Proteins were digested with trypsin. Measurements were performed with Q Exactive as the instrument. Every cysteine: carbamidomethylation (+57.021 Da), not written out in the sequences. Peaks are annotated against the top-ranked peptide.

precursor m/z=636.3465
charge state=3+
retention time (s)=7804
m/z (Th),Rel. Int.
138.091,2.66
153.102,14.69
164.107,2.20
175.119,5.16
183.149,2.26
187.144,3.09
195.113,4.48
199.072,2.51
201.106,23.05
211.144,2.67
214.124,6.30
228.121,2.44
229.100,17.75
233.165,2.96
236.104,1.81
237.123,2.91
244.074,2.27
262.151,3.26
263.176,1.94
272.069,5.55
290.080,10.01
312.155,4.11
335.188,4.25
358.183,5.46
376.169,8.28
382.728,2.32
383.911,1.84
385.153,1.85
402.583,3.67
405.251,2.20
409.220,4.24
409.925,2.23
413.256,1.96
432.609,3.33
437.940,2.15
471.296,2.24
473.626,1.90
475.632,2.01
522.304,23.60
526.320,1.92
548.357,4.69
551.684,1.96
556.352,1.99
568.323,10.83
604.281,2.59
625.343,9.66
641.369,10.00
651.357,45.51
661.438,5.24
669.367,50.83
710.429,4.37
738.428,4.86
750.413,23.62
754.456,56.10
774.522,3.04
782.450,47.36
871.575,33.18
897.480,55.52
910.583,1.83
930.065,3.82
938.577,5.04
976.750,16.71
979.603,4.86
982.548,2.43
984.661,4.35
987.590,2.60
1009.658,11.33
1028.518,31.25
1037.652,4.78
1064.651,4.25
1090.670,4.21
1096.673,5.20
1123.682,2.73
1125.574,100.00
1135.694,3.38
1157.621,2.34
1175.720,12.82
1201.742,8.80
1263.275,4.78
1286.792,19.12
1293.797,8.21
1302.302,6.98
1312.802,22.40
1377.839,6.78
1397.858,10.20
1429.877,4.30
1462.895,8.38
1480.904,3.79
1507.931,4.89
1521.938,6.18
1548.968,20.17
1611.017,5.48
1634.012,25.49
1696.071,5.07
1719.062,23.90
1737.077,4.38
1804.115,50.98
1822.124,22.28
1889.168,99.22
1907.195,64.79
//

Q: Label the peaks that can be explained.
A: 175.12 [y1+]; 228.12 [b4++]; 262.15 [y2+]; 335.19 [b6++]; 358.18 [b3+]; 376.17 [PMF internal]; 382.73 [b7-H2O++]; 409.22 [y3+]; 522.30 [y4+]; 568.32 [b5+]; 604.28 [PMFLD internal]; 641.37 [a6+]; 651.36 [b6-H2O+]; 669.37 [b6+]; 750.41 [y6+]; 754.46 [a7+]; 782.45 [b7+]; 897.48 [y7+]; 1028.52 [y8+]; 1125.57 [y9+]; 1157.62 [b10+]

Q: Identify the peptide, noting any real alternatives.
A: RNSPLTIPMFLDLFSR
Chance of being right: 99%

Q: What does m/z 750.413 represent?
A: m/z 750.413 is assigned as y6+, that is, the last 6 residues (LDLFSR), charge 1+.

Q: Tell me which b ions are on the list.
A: b3, b4, b5, b6, b7 and b10.